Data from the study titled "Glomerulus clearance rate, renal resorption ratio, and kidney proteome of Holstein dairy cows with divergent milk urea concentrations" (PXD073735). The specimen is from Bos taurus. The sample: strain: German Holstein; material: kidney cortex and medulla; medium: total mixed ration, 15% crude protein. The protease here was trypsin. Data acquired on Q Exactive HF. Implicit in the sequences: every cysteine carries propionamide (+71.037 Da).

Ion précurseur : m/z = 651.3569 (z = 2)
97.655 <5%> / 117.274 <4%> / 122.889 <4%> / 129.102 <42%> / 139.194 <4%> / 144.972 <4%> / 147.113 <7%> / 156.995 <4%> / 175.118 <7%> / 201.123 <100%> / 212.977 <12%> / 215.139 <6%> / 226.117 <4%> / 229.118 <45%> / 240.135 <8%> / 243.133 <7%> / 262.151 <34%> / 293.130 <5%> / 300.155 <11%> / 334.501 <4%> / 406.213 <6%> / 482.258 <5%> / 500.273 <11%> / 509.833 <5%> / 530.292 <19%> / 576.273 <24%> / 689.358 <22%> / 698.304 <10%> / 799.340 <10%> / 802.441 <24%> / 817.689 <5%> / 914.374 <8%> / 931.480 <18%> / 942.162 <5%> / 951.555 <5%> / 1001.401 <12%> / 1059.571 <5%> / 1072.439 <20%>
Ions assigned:
ion	m/z
y1	175.118
y2	262.151
y5	576.273
y6	689.358
y7	802.441
y8	931.480
y9	1059.571
y9++	530.292
b2	243.133
b4	500.273
b4-H2O	482.258
a2	215.139
Plausible peptides:
#1 LEKELLAQDSR: 99%
Modified residues: none; Molecular formula: C55H96N16O20; Calculated mass: 1300.6987 Da; Precursor mass error: +0.4 ppm; Backbone bonds with an ion: 7 of 10; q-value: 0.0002
Probably mixed in: DIASDTSGDYEK (2+, m/z 650.78): y1 147.113, b2 229.118, b3 300.155, y7 799.340, y8 914.374, y9 1001.401, y10 1072.439